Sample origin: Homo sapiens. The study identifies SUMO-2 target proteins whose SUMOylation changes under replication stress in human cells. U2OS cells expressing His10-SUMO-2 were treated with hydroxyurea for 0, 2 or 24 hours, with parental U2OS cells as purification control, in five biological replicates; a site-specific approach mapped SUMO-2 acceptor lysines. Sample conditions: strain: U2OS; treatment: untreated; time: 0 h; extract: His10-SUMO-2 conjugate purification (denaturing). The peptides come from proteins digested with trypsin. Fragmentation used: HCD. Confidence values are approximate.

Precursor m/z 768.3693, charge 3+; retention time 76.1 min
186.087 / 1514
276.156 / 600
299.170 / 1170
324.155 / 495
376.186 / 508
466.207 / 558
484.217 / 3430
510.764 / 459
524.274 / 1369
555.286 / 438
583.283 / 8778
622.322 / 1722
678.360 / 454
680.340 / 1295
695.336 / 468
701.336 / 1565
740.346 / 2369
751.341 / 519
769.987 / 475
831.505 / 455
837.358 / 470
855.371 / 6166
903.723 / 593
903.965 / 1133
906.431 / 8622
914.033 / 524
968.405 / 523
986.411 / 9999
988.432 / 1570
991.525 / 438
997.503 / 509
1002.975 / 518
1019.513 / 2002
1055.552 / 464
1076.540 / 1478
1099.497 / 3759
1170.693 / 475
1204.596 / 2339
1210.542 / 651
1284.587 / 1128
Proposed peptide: (carb)-TTTHVPPELGQIMDSETFEK
Est. probability: 99%
Next best: none
Formula: C99H155N25O36S
Monoisotopic mass: 2302.0787 Da
Intensity explained: 85%
Cleavages seen: 12 of 19
Source protein: CAAX prenyl protease 1 homolog (ZMPSTE24, O75844)
Protein positions: 47-66
Protein's organism: Homo sapiens
Stretches of unproven order: T1-H4, P7-E8, S15-E16, T17-F18, E19-K20
Explained peaks:
186.087 / 1514 "internal GQ"
276.156 / 600 "y2"
299.170 / 1170 "internal LGQ"
324.155 / 495 "internal PPE"
376.186 / 508 "n/a"
466.207 / 558 "b4-H2O"
484.217 / 3430 "b4"
510.764 / 459 "n/a"
524.274 / 1369 "y4"
555.286 / 438 "a5"
583.283 / 8778 "b5"
622.322 / 1722 "internal PPELGQ"
678.360 / 454 "n/a"
680.340 / 1295 "b6"
695.336 / 468 "n/a"
701.336 / 1565 "n/a"
740.346 / 2369 "y6"
751.341 / 519 "n/a"
769.987 / 475 "n/a"
831.505 / 455 "n/a"
837.358 / 470 "y7-H2O"
855.371 / 6166 "y7"
903.723 / 593 "n/a"
903.965 / 1133 "n/a"
906.431 / 8622 "b8"
914.033 / 524 "n/a"
968.405 / 523 "y8-H2O"
986.411 / 9999 "y8"
988.432 / 1570 "n/a"
991.525 / 438 "a9"
997.503 / 509 "n/a"
1002.975 / 518 "n/a"
1019.513 / 2002 "b9"
1055.552 / 464 "n/a"
1076.540 / 1478 "b10"
1099.497 / 3759 "y9"
1170.693 / 475 "n/a"
1204.596 / 2339 "b11"
1210.542 / 651 "y10-NH3"
1284.587 / 1128 "y11"